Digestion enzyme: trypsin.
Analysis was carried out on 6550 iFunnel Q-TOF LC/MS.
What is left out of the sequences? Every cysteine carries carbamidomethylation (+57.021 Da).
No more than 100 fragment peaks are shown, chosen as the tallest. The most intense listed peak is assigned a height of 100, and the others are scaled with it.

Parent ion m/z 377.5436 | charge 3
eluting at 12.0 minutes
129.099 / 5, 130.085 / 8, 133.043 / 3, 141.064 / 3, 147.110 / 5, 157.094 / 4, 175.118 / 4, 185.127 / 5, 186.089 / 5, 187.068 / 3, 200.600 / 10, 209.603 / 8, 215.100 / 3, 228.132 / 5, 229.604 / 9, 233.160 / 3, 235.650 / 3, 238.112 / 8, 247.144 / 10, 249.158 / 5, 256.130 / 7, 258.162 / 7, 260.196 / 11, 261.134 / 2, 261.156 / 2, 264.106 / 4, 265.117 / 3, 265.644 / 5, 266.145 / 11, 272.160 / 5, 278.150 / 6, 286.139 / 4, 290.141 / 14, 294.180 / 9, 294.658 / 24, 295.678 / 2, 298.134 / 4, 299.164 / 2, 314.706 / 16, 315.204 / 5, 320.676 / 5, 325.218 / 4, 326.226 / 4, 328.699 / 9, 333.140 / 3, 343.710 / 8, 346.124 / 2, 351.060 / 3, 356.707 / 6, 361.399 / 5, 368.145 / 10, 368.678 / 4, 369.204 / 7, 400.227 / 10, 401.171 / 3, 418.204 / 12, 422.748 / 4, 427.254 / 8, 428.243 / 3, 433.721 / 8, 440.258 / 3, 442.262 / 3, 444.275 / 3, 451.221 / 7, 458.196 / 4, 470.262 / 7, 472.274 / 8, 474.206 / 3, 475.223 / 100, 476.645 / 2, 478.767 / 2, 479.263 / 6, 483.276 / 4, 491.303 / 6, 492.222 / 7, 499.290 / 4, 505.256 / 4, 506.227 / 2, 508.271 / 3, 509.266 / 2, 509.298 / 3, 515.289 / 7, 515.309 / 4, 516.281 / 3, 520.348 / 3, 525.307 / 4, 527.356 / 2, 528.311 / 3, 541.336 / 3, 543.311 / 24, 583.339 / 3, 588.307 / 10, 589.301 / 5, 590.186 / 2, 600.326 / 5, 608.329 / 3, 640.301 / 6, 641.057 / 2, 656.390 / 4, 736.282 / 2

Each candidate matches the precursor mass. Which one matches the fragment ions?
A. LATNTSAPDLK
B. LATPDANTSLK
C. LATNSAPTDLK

A, peptide LATNTSAPDLK.

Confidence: 90%
Marked peaks: 130.085 [y1-NH3+], 147.110 [y1+], 185.127 [b2+], 228.132 [y4-NH3++], 260.196 [y2+], 272.160 [y5++], 400.227 [b4+], 472.274 [y4+], 509.266 [y10++], 525.307 [y5-H2O+], 543.311 [y5+], 588.307 [b6+]